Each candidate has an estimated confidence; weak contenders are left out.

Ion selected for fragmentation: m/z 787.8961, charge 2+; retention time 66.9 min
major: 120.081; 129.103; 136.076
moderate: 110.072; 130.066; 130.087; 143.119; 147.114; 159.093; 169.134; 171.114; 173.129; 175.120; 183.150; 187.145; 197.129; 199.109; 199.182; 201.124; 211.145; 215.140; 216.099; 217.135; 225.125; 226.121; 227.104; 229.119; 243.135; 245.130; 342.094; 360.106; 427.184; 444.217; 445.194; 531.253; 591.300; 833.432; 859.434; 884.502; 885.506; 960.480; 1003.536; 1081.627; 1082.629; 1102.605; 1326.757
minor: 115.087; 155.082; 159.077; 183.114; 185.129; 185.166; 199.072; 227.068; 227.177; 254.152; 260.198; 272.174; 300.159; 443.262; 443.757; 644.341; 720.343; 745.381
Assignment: EDDIVGILETDDIK, probability 0.99
Formula: C67H111N15O28 | Calculated mass: 1573.7723 Da | Precursor mass error: +3.4 ppm | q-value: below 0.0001 | Order not shown by the fragments: E1-D3, G6-I7, T10-D12
Fragment matches:
* 147.114 = y1
* 260.198 = y2
* 591.300 = y5
* 720.343 = y6
* 833.432 = y7
* 1003.536 = y9
* 1102.605 = y10
* 360.106 = b3
* 129.103 = y1-18
* 130.087 = y1-17
* 227.068 = b2-18
* 342.094 = b3-18

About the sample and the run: The protein sample was treated with trypsin for digestion. The data were collected using HCD fragmentation.